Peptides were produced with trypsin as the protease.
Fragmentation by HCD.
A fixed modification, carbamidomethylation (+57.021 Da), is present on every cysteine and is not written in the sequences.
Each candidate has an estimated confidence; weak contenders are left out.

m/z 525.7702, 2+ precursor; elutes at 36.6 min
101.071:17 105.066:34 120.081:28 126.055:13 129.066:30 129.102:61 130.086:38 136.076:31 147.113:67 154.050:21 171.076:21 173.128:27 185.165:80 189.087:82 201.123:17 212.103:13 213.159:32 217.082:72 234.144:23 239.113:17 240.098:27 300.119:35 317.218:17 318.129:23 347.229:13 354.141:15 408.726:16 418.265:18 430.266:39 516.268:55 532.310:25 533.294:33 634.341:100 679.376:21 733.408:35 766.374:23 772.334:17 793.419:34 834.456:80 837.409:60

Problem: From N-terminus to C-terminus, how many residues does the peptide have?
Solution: The peptide has 10 residues.

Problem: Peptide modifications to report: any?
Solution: No, there is none to report.

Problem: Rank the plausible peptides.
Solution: SETVTGELSK
Match probability: 99%

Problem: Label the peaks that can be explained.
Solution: y1-H2O+ = 129.102; y1-NH3+ = 130.086; y1+ = 147.113; int(TV-CO) = 173.128; a2+ = 189.087; int(TV) = 201.123; b2+ = 217.082; y2+ = 234.144; b3-H2O+ = 300.119; b3+ = 318.129; y3+ = 347.229; y8-H2O++ = 408.726; y5-NH3+ = 516.268; y5+ = 533.294; y6+ = 634.341; y7+ = 733.408; y8+ = 834.456

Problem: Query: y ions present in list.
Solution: y1, y2, y3, y5, y6, y7 and y8.

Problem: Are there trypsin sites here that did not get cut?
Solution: None present.

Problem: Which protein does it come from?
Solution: Ankyrin repeat and sterile alpha motif domain-containing protein 1B (ANKS1B, Q7Z6G8), residues 321 to 330.

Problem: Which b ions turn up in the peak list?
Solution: b2 and b3.